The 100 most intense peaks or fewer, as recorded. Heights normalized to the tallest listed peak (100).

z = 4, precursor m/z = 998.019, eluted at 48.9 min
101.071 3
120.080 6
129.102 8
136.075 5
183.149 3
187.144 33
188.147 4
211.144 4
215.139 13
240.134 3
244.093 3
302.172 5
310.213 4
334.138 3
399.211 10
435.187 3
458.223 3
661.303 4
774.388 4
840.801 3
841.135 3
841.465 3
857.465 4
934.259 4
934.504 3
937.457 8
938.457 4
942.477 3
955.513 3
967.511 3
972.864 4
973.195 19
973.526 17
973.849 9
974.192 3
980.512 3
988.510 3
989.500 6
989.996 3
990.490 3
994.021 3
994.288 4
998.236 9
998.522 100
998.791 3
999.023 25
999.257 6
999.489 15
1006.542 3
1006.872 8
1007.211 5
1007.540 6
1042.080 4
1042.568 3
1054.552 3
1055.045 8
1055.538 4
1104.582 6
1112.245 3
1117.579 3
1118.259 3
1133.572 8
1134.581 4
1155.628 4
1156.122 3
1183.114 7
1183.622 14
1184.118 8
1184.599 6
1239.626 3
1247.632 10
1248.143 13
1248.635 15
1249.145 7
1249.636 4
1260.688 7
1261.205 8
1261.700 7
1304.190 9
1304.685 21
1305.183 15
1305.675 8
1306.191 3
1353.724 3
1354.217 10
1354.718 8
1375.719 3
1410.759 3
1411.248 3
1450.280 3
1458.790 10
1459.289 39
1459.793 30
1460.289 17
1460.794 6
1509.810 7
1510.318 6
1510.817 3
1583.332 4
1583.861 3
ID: TISSSYGEFTPLVLEGTVLFQTKDKNPVYIFDHSR
Certainty: 99%
PTMs: none | Calculated monoisotopic mass: 3988.0258 Da | Explained intensity: 39% | Cleavages seen: 16 of 34 | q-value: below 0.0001 | Observed mass: 3988.047 Da | Residues whose order the peaks leave open: T1-I2, S4-Y6, G7-F9, P11-L12, L14-E15, G16-V18, L19-D24, P27-V28, F31-D32, H33-R35
Explained peaks:
- 187.144: a2
- 1304.685: y22^2 M+1
- 1305.183: y22^2 M+2
- 1248.635: y10 M+1
- 1183.622: y20^2 M+1
- 215.139: b2
- 1247.632: y10
- 1458.790: y25^2
- 399.211: y3
- 1304.190: y22^2
- 937.457: y7
- 1184.118: y20^2 M+2
- 1006.872: y26^3 M+1
- 1133.572: y9
- 1305.675: y22^2 M+3
- 1055.045: y17^2 M+1
- 1183.114: y20^2
- 120.080: imm. F
- 989.500: y16-NH3^2
- 1007.540: y26^3 M+3
- 136.075: imm. Y
- 302.172: b3
- 1007.211: y26^3 M+2
- 1055.538: y17^2 M+2
- 1134.581: y9 M+1
- 938.457: y7 M+1
- 661.303: y5
- 972.864: y25^3
- 188.147: a2 M+1
- 1249.636: y10 M+2
- 774.388: y6
- 310.213: int PLV
- 1450.280: y25-NH3^2
- 101.071: imm. Q
- 1117.579: y29^3
- 435.187: int GEFT
- 990.490: y16-NH3^2 M+2
- 334.138: int GEF
- 1006.542: y26^3
- 1054.552: y17^2
- 458.223: b5-H2O
- 989.996: y16-NH3^2 M+1
- 1375.719: y11
- 1353.724: y23^2

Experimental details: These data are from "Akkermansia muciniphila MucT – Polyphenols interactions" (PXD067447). Species: Akkermansia muciniphila ATCC BAA-835. Recorded for this sample: strain: MucT (ATCC BAA-835); material: cells; medium: basal medium; treatment: vehicle control; time: 21 h. The peptides come from proteins digested with trypsin. Instrument and fragmentation method: Orbitrap Exploris 480, HCD.